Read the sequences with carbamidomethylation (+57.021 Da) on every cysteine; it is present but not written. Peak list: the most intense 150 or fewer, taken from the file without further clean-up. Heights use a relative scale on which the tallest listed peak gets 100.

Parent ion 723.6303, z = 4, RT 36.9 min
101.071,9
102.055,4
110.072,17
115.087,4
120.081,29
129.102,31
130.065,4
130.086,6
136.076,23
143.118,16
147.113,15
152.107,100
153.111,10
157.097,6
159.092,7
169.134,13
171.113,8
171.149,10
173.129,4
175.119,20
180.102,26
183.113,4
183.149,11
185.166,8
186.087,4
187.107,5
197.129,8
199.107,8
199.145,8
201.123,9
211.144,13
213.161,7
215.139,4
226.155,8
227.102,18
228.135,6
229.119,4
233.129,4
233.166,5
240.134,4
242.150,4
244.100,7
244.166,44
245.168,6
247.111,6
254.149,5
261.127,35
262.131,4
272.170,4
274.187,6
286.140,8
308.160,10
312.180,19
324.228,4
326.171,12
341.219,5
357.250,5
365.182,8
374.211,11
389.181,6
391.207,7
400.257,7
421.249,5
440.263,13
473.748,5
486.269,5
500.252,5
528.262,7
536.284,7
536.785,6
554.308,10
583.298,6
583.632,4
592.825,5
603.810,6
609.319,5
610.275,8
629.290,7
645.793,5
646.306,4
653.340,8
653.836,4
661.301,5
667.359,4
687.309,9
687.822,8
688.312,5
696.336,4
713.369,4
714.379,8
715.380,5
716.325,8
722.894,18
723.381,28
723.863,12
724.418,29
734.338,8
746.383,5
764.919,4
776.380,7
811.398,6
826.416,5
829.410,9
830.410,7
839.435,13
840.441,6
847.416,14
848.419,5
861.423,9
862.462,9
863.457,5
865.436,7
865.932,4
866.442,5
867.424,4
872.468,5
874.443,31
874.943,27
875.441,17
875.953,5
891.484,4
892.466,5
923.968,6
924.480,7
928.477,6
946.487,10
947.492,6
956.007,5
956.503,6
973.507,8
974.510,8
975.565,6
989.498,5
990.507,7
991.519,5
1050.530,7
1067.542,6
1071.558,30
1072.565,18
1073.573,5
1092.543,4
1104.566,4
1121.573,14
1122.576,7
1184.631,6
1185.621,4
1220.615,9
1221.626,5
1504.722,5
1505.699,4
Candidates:
- EK[+68.0262]GYTSLVVVPVGHHSVEDFNATLPK (confidence 0.90)
Mods: crotonylation on K2
Formula: C132H203N33O40
Explained intensity: 31%
Backbone bonds with an ion: 11 of 25
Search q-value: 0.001
Neutral mass: 2890.492 Da
Marked peaks:
m/z 147.11: y1
m/z 244.17: y2
m/z 357.25: y3
m/z 1220.62: y11
m/z 776.38: y14(2+)
m/z 874.44: y16(2+)
m/z 583.30: y16(3+)
m/z 923.97: y17(2+)
m/z 973.51: y18(2+)
m/z 326.17: b2
m/z 734.34: b6
m/z 847.42: b7
m/z 946.49: b8
m/z 473.75: b8(2+)
m/z 129.10: y1-H2O
m/z 130.09: y1-NH3
m/z 226.16: y2-H2O
m/z 865.44: y16-H2O(2+)
m/z 308.16: b2-H2O
m/z 365.18: b3-H2O
m/z 629.29: b5-H2O
m/z 716.33: b6-H2O
m/z 829.41: b7-H2O
m/z 928.48: b8-H2O
m/z 102.06: a1
m/z 254.15: internal PVG
m/z 391.21: internal PVGH
m/z 110.07: H immonium
m/z 120.08: F immonium
m/z 136.08: Y immonium
m/z 245.17: y2+i
m/z 583.63: y16(3+)+i
m/z 830.41: b7-H2O+i
m/z 848.42: b7+i
m/z 865.93: y16-H2O(2+)+i
m/z 874.94: y16(2+)+i
m/z 875.44: y16(2+)+2i
m/z 947.49: b8+i
m/z 1221.63: y11+i

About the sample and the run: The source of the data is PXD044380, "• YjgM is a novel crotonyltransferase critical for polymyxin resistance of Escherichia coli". The sample analysed here came from Escherichia coli. Sample conditions: material: whole-cell protein; genotype: wild type; extract: crotonyl-lysine peptide enrichment. The digesting enzyme was trypsin. For these measurements the instrument was Q Exactive and fragmentation was done by HCD.